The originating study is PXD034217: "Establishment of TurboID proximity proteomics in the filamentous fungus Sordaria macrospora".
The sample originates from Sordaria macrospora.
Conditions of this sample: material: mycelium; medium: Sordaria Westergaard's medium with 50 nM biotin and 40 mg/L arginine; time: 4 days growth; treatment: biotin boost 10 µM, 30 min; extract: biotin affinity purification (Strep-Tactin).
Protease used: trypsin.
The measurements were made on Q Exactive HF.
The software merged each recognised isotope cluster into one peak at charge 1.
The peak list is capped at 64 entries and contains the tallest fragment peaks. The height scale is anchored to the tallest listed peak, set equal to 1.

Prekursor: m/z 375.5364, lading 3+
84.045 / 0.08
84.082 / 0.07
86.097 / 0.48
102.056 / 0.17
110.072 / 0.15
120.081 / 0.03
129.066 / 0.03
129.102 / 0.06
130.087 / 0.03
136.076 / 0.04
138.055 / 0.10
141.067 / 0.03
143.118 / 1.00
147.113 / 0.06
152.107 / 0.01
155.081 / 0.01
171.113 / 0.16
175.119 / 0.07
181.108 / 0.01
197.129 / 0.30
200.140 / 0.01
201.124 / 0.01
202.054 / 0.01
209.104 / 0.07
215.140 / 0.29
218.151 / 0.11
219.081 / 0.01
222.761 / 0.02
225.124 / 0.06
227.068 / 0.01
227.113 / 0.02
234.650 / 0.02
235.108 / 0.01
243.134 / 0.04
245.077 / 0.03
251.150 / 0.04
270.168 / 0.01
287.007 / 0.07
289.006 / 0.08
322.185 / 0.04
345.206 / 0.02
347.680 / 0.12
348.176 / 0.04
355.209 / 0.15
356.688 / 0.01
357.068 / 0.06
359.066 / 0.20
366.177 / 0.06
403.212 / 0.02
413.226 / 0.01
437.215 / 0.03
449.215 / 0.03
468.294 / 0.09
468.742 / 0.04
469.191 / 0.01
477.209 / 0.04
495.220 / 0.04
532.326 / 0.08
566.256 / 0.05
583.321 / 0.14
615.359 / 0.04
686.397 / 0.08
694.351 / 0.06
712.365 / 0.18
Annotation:
84.045 imm(E-H2O)
84.082 imm(K-NH3)
86.097 imm(L/I)
102.056 imm(E)
110.072 imm(H)
129.102 y1-H2O
130.087 y1-NH3
143.118 a2
147.113 y1
171.113 b2
181.108 internal-HA-CO
200.140 y2-H2O
201.124 y2-NH3
209.104 internal-HA
215.140 internal-IE-CO
218.151 y2
225.124 internal-IE-H2O
227.068 internal-ED-H2O
234.650 y4^2
243.134 internal-IE
245.077 internal-ED
251.150 internal-LH
347.680 y6-H2O^2
348.176 y6-NH3^2
355.209 y3
356.688 y6^2
366.177 internal-DLH
413.226 y7^2
437.215 internal-DLHA
468.294 y4
468.742 y8-H2O^2
495.220 internal-EDLH
583.321 y5
694.351 y6-H2O
712.365 y6
Leading candidate: GIELEDLHAK (0.99)
Modified residues: none | Formula: C49H81N13O17 | Precursor error: +0.0 ppm | Explained intensity: 72% | Bond coverage: 8 of 9 | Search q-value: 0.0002 | Protein: Valine--tRNA ligase, mitochondrial (SMACR_05409, A0A8S8ZMW2) | Residues: 702-711 | Organism: Sordaria macrospora | Measured neutral mass: 1123.587 Da | Residues the ladder does not order: G1-I2